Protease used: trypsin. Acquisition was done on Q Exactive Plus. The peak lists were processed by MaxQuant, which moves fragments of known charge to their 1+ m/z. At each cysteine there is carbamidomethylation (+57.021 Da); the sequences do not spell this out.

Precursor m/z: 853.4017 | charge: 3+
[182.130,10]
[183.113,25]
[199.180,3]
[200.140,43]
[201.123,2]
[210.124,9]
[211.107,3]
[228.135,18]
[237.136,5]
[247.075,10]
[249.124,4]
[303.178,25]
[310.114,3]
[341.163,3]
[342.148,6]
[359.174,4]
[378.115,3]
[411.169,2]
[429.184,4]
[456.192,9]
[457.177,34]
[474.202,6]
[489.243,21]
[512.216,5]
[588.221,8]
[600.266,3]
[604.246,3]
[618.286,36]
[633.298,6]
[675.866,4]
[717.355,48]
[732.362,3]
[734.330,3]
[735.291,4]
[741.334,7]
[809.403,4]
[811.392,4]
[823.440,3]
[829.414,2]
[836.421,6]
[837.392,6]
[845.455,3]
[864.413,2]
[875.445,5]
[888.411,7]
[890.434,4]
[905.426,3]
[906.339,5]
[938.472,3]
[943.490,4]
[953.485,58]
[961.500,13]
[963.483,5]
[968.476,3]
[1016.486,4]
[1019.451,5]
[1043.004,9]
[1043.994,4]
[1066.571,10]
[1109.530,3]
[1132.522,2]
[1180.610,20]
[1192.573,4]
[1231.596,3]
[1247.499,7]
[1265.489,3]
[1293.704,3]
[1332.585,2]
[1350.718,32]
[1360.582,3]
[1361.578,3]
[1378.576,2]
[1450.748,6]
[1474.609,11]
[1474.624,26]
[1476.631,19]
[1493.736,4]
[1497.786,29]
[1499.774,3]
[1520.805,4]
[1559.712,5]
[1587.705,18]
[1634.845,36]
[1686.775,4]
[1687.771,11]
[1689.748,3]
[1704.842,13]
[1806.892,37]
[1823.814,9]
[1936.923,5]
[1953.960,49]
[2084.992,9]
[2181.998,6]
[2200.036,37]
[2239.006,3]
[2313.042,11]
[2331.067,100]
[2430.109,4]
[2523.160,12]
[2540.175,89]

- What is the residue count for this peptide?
  A total of 22 residues.

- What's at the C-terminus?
  R, that is, arginine.

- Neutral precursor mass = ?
  From (m/z − 1.00728) × 3 we get 2557.183 Da.

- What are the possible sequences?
  #1 QVMDMFGDHFGLNIVHVEGEQR [99%]

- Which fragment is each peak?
  m/z 2331.067: y20
m/z 953.485: y8
m/z 1953.960: y17
m/z 717.355: y6
m/z 200.140: a2
m/z 2200.036: y19
m/z 1806.892: y16
m/z 618.286: y5
m/z 1634.845: y14
m/z 457.177: b4-NH3
m/z 1350.718: y12
m/z 1497.786: y13
m/z 1474.624: b13-H2O
m/z 303.178: y2
m/z 489.243: y4
m/z 1180.610: y10
m/z 228.135: b2
m/z 1587.705: b14-H2O
m/z 1687.771: b15-NH3
m/z 2313.042: y20-H2O
m/z 1066.571: y9
m/z 247.075: internal MD
m/z 456.192: b4-H2O
m/z 210.124: b2-H2O
m/z 1043.004: y18²⁺
m/z 2084.992: y18
m/z 588.221: b5-NH3
m/z 1247.499: b11-H2O
m/z 342.148: b3-NH3
m/z 474.202: b4
m/z 2181.998: y19-H2O
m/z 837.392: y7-NH3
m/z 237.136: internal VH
m/z 875.445: y15²⁺
m/z 1936.923: y17-NH3
m/z 735.291: b6-NH3
m/z 675.866: y12²⁺
m/z 1686.775: b15-H2O
m/z 359.174: b3
m/z 809.403: y14-NH3²⁺
m/z 341.163: b3-H2O
m/z 1293.704: y11
m/z 2239.006: b20-NH3
m/z 1361.578: b12-NH3
m/z 211.107: b2-NH3
m/z 968.476: y17-H2O²⁺
m/z 310.114: internal GDH
m/z 378.115: internal MDM
m/z 1360.582: b12-H2O

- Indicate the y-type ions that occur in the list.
  y2, y4, y5, y6, y8, y9, y10, y11, y12, y13, y14, y15, y16, y17, y18, y19 and y20.

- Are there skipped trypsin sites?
  None were missed.

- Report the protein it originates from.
  GMP synthase [glutamine-hydrolyzing] (guaA, A0A411IPQ4), residues 272 to 293.